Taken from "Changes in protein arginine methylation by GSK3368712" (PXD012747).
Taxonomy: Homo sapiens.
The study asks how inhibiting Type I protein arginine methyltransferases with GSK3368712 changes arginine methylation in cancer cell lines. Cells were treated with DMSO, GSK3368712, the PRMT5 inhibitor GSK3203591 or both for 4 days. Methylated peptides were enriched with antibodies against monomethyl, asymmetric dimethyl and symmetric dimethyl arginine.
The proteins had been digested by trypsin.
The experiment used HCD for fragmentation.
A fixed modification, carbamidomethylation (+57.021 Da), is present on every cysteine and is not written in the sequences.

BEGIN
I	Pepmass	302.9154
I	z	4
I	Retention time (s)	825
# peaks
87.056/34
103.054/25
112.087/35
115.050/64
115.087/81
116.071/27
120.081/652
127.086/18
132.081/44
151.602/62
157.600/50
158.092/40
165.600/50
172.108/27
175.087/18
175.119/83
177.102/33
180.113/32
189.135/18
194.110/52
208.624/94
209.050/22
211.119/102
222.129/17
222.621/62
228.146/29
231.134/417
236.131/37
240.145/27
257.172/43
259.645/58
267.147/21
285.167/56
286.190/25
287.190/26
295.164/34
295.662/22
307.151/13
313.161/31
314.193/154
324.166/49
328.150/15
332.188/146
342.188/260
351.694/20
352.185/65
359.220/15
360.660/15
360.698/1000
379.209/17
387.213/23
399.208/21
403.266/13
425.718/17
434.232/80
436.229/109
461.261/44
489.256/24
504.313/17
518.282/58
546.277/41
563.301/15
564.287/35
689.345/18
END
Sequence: GR[+14.0157]GGFGGR[+14.0157]GGFR, 0.90
PTMs: methylation on R2 and methylation on R8 | Molecular formula: C52H81N21O13 | Monoisotopic mass: 1207.6323 Da | Mass error: +0.2 ppm | Order not fixed by the main ion series: G1-R2, G7-R8, G10-F11
Annotation:
360.698  y_7^2
120.081  F immonium
342.188  b_4
314.193  a_4
332.188  y_6^2
436.229  y_4
211.119  b_2-NH3
175.119  y_1
434.232  y_8^2
352.185  y_7-NH3^2
115.050  int(GG)
518.282  a_6
285.167  b_3
461.261  a_5
257.172  a_3
546.277  b_6
158.092  y_1-NH3
112.087  R-NH3 immonium
87.056  int(GG-CO)
295.164  y_5-NH3^2
228.146  b_2
489.256  b_5
387.213  b_8^2
379.209  y_3
425.718  y_8-NH3^2